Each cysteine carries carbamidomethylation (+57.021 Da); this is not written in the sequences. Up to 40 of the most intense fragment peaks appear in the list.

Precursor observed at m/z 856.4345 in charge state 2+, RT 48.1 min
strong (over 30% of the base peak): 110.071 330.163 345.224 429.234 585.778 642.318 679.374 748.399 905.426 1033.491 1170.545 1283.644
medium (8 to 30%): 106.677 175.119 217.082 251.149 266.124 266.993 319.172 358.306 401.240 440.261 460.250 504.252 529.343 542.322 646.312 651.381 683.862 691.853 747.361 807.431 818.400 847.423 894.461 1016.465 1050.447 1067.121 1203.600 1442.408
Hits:
1. TDLVLHQSATGEDAVR | near certain, 99%
Modified residues: none; Calculated monoisotopic mass: 1710.8537 Da; Bond coverage: 12 of 15; From protein: DUF647 domain-containing protein (AXG93_625s1260, A0A176VFG0); Location: 470-485; Neutral mass: 1710.854 Da; Stretches of unproven order: T1-D2, G11-E12, A14-V15
Labelled peaks: 1170.545 is y_11, 1033.491 is y_10, 905.426 is y_9, 585.778 is y_11^2+, 330.163 is b_3, 429.234 is b_4, 1283.644 is y_12, 642.318 is y_12^2+, 679.374 is b_6, 748.399 is y_14^2+, 345.224 is y_3, 110.071 is immonium H, 807.431 is b_7, 847.423 is prec-18^2+, 175.119 is y_1, 691.853 is y_13^2+, 1016.465 is y_10-17, 747.361 is y_7, 651.381 is a_6, 542.322 is b_5, 251.149 is int(LH), 818.400 is y_8, 401.240 is a_4, 266.124 is int(HQ), 646.312 is y_6, 217.082 is b_2, 460.250 is y_4, 894.461 is b_8

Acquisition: Source organism: Marchantia polymorpha. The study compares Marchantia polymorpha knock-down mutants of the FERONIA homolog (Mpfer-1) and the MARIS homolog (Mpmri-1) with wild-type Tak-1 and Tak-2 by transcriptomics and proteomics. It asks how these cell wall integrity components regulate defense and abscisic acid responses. Conditions of this sample: run type: fraction series; material: thallus with rhizoids; pooled conditions: Tak-1, Tak-2, Mpfer-1, Mpmri-1; extract: strong cation exchange fractionation; fraction: SCX fraction 7. Protein cleavage by trypsin. MS2 spectra: HCD, acquired on Q Exactive Plus.